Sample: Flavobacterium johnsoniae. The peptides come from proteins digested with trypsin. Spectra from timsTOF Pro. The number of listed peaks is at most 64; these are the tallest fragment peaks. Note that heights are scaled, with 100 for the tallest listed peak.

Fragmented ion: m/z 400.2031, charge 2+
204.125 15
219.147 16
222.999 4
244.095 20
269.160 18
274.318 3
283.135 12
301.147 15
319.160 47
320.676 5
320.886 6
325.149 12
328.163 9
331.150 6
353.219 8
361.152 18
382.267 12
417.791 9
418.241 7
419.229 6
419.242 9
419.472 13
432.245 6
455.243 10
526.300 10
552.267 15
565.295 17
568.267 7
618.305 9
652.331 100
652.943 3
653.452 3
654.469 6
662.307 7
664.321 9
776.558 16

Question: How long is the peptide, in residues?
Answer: Peptide length = 7 residues.

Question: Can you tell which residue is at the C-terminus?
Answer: Lysine (K)

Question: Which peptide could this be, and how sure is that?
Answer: FSFVDGK
Match confidence: strong, 90%

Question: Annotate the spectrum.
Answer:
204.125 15 unassigned
219.147 16 unassigned
222.999 4 unassigned
244.095 20 unassigned
269.160 18 unassigned
274.318 3 unassigned
283.135 12 unassigned
301.147 15 y3-H2O+
319.160 47 y3+
320.676 5 unassigned
320.886 6 unassigned
325.149 12 unassigned
328.163 9 unassigned
331.150 6 unassigned
353.219 8 unassigned
361.152 18 unassigned
382.267 12 unassigned
417.791 9 unassigned
418.241 7 unassigned
419.229 6 unassigned
419.242 9 unassigned
419.472 13 unassigned
432.245 6 unassigned
455.243 10 unassigned
526.300 10 unassigned
552.267 15 unassigned
565.295 17 y5+
568.267 7 unassigned
618.305 9 unassigned
652.331 100 y6+
652.943 3 unassigned
653.452 3 unassigned
654.469 6 unassigned
662.307 7 unassigned
664.321 9 unassigned
776.558 16 unassigned

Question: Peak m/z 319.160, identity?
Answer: Ion: y3+. m/z: 319.160. Corresponds to the last 3 residues (DGK), charge 1+.